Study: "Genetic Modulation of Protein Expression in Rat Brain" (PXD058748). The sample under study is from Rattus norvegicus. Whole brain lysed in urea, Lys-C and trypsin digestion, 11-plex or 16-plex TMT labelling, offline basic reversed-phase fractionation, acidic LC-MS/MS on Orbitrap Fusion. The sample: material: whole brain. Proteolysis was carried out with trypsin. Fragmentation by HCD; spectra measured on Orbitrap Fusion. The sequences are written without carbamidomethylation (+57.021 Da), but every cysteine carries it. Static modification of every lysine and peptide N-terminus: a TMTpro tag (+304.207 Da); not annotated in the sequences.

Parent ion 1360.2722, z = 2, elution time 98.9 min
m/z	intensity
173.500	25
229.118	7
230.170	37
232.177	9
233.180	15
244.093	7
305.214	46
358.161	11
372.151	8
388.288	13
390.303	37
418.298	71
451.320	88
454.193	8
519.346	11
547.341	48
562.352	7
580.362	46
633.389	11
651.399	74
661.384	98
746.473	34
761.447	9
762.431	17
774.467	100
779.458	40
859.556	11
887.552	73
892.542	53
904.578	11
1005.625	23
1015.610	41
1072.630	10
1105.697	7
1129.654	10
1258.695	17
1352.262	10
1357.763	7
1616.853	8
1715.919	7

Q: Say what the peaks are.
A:
- 229.118: int. EV
- 244.093: int. EN
- 305.214: whole tag
- 358.161: int. EVE
- 372.151: int. QGGE
- 390.303: a1+
- 418.298: b1+
- 451.320: y1+
- 519.346: a2+
- 547.341: b2+
- 562.352: y2-H2O+
- 580.362: y2+
- 633.389: a3+
- 651.399: y3+
- 661.384: b3+
- 746.473: a4+
- 761.447: y4-H2O+
- 762.431: y4-NH3+
- 774.467: b4+
- 779.458: y4+
- 859.556: a5+
- 887.552: b5+
- 892.542: y5+
- 1005.625: y6+
- 1015.610: b6+
- 1072.630: b7+
- 1129.654: b8+
- 1258.695: b9+
- 1357.763: b10+

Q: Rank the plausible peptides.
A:
1. LENLLQGGEVEEVILQAEK (99%)

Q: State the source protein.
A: NADH dehydrogenase [ubiquinone] 1 alpha subcomplex subunit 5 (Ndufa5, Q63362), residues 68 to 86; number of other genes with the same peptide: 1.

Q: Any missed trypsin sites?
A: No missed sites.